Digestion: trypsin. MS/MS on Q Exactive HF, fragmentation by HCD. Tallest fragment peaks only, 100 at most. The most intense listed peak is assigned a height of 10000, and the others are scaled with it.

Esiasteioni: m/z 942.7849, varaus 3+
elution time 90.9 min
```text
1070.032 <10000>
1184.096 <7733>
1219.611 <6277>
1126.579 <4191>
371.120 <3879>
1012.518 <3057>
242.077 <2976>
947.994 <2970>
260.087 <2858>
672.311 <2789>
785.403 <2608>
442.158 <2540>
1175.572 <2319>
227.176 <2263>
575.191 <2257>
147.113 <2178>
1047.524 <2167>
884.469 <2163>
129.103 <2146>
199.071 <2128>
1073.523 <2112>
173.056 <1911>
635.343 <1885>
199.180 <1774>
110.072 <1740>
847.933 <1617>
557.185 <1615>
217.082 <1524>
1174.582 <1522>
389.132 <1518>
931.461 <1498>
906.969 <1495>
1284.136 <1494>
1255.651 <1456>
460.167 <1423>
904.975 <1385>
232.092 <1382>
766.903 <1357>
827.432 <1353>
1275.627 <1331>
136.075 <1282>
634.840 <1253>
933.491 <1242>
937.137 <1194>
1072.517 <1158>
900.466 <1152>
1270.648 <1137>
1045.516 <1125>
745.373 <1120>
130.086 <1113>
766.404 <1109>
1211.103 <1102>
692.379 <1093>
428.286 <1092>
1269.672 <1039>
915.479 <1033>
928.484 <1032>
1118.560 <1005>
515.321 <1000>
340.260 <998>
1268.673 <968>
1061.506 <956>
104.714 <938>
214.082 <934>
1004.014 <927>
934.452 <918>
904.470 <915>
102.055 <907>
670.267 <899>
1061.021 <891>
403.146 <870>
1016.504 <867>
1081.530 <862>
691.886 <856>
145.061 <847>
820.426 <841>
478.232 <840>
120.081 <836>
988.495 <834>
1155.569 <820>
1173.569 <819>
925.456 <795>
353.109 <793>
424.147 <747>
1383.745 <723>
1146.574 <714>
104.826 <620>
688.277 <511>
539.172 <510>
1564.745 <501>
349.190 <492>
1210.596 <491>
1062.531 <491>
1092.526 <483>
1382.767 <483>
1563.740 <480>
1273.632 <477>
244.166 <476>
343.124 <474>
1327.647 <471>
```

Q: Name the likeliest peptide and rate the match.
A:
#1 N(deam)GSEADIDESLYSRQLYVLGHEAMK: 0.99

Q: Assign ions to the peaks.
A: y18²⁺ (1070.032), y20²⁺ (1184.096), y21²⁺ (1219.611), y19²⁺ (1126.579), b4-H2O (371.120), y17²⁺ (1012.518), b3-H2O (242.077), y16²⁺ (947.994), b3 (260.087), y6 (672.311), y7 (785.403), b5-H2O (442.158), y20-NH3²⁺ (1175.572), b6 (575.191), y1 (147.113), y9 (1047.524), y8 (884.469), y1-H2O (129.103), internal SE-H2O (199.071), b2 (173.056), imm(H) (110.072), y14²⁺ (847.933), b6-H2O (557.185), internal SE (217.082), b4 (389.132), y22²⁺ (1284.136), b5 (460.167), y15²⁺ iso1 (904.975), a3 (232.092), y13²⁺ iso1 (766.903), y22-NH3²⁺ (1275.627), imm(Y) (136.075), y11-H2O (1270.648), y1-NH3 (130.086), y13²⁺ (766.404), y21-NH3²⁺ (1211.103), y18-NH3²⁺ (1061.506), y17-NH3²⁺ (1004.014), y15²⁺ (904.470), imm(E) (102.055), b7-H2O (670.267), y18-H2O²⁺ (1061.021), internal SEAD (403.146), a2 (145.061), y4 (478.232), b7 (688.277), y3 (349.190), y21-H2O²⁺ (1210.596), y23²⁺ (1327.647)

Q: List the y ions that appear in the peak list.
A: y1, y3, y4, y6, y7, y8, y9, y13, y14, y15, y16, y17, y18, y19, y20, y21, y22 and y23.

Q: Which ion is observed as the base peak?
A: The m/z 1070.032 peak is y18²⁺, meaning the last 18 residues (DESLYSRQLYVLGHEAMK), charge 2+.

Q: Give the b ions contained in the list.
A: b2, b3, b4, b5, b6 and b7.

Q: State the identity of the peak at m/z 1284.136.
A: m/z 1284.136 is identified as y22²⁺, representing the last 22 residues (EADIDESLYSRQLYVLGHEAMK), charge 2+.